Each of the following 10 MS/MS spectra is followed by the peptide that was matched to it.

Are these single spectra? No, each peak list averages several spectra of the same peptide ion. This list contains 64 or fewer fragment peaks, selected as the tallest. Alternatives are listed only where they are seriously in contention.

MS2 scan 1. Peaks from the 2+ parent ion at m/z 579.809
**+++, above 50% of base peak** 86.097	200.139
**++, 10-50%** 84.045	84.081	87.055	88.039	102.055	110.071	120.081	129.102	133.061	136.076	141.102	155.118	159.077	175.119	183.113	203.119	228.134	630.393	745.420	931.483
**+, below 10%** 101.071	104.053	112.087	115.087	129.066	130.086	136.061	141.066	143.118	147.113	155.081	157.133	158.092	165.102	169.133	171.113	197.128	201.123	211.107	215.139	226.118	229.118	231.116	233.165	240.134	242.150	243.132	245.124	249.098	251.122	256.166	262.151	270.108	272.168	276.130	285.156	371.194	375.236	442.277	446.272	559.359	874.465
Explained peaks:
84.045  imm(E-H2O)
86.097  imm(L/I)
87.055  a1+
102.055  imm(E)
112.087  imm(R-NH3)
143.118  int(IG-CO)
158.092  y1-NH3+
171.113  int(IG)
175.119  y1+
183.113  int(IS-H2O)
200.139  a2+
201.123  int(IS)
211.107  b2-NH3+
228.134  b2+
245.124  y2-NH3+
256.166  int(ALA)
262.151  y2+
285.156  b3+
371.194  int(N(+0.98)ALA)
375.236  y3+
446.272  y4+
559.359  y5+
630.393  y6+
745.420  y7+
874.465  y8+
931.483  y9+
Leading candidate: NIGEN(+0.98)ALAISR (prob. 99%)

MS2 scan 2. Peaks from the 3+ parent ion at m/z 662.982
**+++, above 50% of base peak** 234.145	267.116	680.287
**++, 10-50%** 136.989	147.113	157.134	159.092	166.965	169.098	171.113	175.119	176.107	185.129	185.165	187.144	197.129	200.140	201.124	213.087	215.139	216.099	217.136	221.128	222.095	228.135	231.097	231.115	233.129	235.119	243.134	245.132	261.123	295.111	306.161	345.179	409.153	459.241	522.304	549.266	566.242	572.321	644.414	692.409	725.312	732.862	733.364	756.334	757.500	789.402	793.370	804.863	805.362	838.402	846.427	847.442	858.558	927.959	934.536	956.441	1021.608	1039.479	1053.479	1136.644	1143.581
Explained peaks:
147.113  y1+
159.092  imm(W)
234.145  y2+
267.116  a2+
295.111  b2+
345.179  y3-H2O+
549.266  y4+
732.862  y12++
733.364  y12++ isotope
789.402  y13++
838.402  y14-NH3++
Leading candidate: MYN(+0.98)IADRLETVMWESK (prob. 90%)

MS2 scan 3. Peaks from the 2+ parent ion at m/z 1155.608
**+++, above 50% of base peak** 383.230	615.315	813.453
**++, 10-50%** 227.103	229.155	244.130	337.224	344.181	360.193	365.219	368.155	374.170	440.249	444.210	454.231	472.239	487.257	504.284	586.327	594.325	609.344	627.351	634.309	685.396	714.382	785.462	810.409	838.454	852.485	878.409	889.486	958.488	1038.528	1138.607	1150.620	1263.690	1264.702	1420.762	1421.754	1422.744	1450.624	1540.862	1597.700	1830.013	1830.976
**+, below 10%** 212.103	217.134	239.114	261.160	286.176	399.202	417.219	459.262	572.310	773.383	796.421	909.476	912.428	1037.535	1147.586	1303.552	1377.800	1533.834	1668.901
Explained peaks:
810.409  y7+
889.486  y15-H2O++
909.476  y8+
1037.535  y9+
1038.528  y9+ isotope
1150.620  y10+
Leading candidate: NGITEQQYLLLQVGSDFTRK (prob. 90%)

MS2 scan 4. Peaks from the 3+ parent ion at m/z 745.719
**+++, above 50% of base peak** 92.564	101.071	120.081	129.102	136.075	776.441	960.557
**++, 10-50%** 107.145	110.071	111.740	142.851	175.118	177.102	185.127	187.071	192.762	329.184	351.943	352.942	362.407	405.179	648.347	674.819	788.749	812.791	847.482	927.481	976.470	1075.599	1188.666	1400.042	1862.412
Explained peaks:
101.071  imm(Q)
120.081  imm(F)
175.118  y1+
329.184  int(AKE)
648.347  y5+
776.441  y6+
847.482  y7+
960.557  y8+
1075.599  y9+
1188.666  y10+
Leading candidate: NSQGELVGFDIDLAKELCKR (prob. 90%)

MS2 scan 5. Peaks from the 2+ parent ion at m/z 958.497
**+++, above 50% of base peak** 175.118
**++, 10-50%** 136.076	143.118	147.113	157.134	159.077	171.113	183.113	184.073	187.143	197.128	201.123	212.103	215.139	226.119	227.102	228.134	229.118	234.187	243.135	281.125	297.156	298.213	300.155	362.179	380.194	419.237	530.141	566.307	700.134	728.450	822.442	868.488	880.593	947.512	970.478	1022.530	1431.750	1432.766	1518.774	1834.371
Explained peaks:
175.118  y1+
212.103  b2+
281.125  b3-H2O+
297.156  int(PQA)
380.194  b4-H2O+
822.442  y8+
1022.530  y10+
1431.750  y14+
1432.766  y14+ isotope
1518.774  y15+
Leading candidate: NPSVSPQAIAEAGFTATVR (prob. 90%)

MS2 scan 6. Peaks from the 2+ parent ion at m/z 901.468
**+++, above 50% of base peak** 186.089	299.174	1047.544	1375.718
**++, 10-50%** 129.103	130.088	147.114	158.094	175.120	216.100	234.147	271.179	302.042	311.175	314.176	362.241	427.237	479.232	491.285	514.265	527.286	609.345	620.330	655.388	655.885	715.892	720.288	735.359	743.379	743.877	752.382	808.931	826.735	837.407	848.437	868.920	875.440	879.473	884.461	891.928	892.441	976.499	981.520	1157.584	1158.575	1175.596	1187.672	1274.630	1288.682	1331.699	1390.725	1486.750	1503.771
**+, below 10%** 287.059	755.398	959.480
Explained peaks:
129.103  y1-H2O+
130.088  y1-NH3+
147.114  y1+
158.094  a2+
186.089  b2+
216.100  int(QS)
234.147  y2+
271.179  a3+
299.174  b3+
362.241  y3+
427.237  b4+
491.285  y4+
514.265  b5+
609.345  b6-H2O+
620.330  y5+
735.359  y6+
743.379  y13-H2O++
743.877  y13-NH3++
752.382  y13++
755.398  b7+
808.931  y14++
848.437  y7+
959.480  y8-NH3+
976.499  y8+
1047.544  y9+
1157.584  y10-H2O+
1158.575  y10-NH3+
1175.596  y10+
1288.682  y11+
1375.718  y12+
1486.750  y13-NH3+
1503.771  y13+
Leading candidate: NAIQSLQAQIDEEKSK (prob. 99%)

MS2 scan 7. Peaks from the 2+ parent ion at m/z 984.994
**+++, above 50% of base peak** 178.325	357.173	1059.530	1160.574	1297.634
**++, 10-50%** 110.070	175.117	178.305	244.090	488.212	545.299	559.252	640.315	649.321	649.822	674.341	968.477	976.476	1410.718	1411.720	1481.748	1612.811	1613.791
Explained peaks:
110.070  imm(H)
175.117  y1+
244.090  b2+
357.173  b3+
488.212  b4+
545.299  y4+
559.252  b5+
640.315  y11-H2O++
649.321  y11++
649.822  y11++ isotope
674.341  y5+
976.476  parent-NH3++
1059.530  y9+
1160.574  y10+
1297.634  y11+
1410.718  y12+
1411.720  y12+ isotope
1481.748  y13+
Leading candidate: NELMALHTGQSLEQIER (prob. 99%)

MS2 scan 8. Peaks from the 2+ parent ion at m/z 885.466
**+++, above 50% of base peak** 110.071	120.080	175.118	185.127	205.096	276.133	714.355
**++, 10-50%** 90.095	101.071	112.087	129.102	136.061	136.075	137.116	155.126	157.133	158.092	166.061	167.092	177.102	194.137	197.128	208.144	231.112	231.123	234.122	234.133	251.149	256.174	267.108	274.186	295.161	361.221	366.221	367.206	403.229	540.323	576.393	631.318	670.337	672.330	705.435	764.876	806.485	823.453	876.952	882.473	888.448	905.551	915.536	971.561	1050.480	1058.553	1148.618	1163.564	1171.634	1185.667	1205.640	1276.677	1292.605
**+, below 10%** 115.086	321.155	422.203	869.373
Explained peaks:
101.071  imm(Q)
112.087  imm(R-NH3)
158.092  a2+
175.118  y1+
876.952  parent-NH3++
882.473  b8+
888.448  y8+
1058.553  y10+
1171.634  y11+
Leading candidate: NAREQLGLSQQAVAER (prob. 90%)

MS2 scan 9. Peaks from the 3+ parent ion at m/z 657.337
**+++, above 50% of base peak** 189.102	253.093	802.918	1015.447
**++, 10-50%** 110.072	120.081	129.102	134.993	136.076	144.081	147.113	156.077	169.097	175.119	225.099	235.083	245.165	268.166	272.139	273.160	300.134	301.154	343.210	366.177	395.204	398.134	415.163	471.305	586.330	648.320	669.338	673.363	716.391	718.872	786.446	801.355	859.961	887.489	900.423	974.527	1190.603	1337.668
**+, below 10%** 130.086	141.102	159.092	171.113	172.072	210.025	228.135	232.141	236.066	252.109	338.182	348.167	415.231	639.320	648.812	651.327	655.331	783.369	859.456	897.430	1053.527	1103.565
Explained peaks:
110.072  imm(H)
120.081  imm(F)
141.102  int(PA-CO)
169.097  int(PA)
171.113  int(AV)
175.119  y1+
225.099  a2+
235.083  b2-H2O+
236.066  b2-NH3+
253.093  b2+
268.166  int(PAV)
338.182  a3+
343.210  y3+
348.167  b3-H2O+
366.177  b3+
415.231  int(PAVF)
471.305  y4+
586.330  y5+
669.338  y12++
673.363  y6+
718.872  y13++
786.446  y7+
802.918  y15++
859.456  y16++
859.961  y16++ isotope
887.489  y8+
974.527  y9+
1103.565  y10+
1190.603  y11+
1337.668  y12+
Leading candidate: N(+0.98)HIPAVFSESTISDKPAR (prob. 99%)

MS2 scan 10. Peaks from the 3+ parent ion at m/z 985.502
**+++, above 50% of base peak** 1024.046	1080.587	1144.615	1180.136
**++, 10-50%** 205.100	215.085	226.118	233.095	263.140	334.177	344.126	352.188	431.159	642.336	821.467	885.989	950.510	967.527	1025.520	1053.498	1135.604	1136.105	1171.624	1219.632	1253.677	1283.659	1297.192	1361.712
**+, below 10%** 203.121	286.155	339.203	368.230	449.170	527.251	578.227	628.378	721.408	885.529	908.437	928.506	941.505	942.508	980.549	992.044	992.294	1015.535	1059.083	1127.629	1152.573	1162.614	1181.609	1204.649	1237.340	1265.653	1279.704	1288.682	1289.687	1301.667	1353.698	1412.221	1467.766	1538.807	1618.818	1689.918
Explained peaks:
205.100  a2+
215.085  b2-H2O+
233.095  b2+
344.126  b3-H2O+
431.159  b4-H2O+
449.170  b4+
578.227  b5-H2O+
721.408  y13++
821.467  y15++
885.989  y16++
941.505  y17-H2O++
950.510  y17++
1015.535  y18-NH3++
1024.046  y18++
1080.587  y19++
1135.604  y20-H2O++
1136.105  y20-NH3++
1144.615  y20++
1171.624  y21-NH3++
1180.136  y21++
1253.677  y22++
1288.682  y23-NH3++
1297.192  y23++
1361.712  y24++
1412.221  y25++
Leading candidate: MTESFAQLFEESLKEIETRPGSIVRG (prob. 90%)

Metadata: The biological material was derived from Escherichia coli. Fragmentation: HCD.